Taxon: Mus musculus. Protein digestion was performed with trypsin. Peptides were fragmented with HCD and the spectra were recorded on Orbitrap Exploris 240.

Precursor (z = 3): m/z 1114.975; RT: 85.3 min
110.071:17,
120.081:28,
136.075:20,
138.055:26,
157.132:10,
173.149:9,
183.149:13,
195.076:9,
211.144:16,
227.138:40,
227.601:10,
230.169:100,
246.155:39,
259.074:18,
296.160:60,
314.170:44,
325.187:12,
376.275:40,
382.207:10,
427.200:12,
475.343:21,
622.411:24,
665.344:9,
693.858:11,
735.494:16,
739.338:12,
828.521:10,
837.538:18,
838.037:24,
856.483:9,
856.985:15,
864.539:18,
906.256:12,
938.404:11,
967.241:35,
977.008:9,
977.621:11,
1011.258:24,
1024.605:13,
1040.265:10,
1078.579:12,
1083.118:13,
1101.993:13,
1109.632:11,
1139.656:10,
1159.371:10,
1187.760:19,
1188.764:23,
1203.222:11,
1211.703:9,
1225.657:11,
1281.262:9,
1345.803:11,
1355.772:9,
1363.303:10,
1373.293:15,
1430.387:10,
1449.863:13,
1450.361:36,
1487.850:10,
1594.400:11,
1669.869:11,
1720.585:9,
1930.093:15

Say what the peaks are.
376.275: y1+, 475.343: y2+, 622.411: y3+, 735.494: y4+, 864.539: y5+, 977.621: y6+, 1187.760: y8+, 837.538: y10++, 1449.863: y19++, 227.138: b2+, 314.170: b3+, 1669.869: b13+, 1078.579: b15++, 828.521: y10-H2O++, 296.160: b3-H2O+, 427.200: b4-H2O+, 325.187: internal-PLN, 382.207: internal-PLNG, 120.081: imm(F), 230.169: tag ion, 838.037: y10++ 13C, 1188.764: y8+ 13C, 1450.361: y19++ 13C

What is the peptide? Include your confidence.
(+42.01)-ALSMPLNGLK(+229.16)EEDK(+229.16)EPLIELFVK(+229.16) (confident, 99%)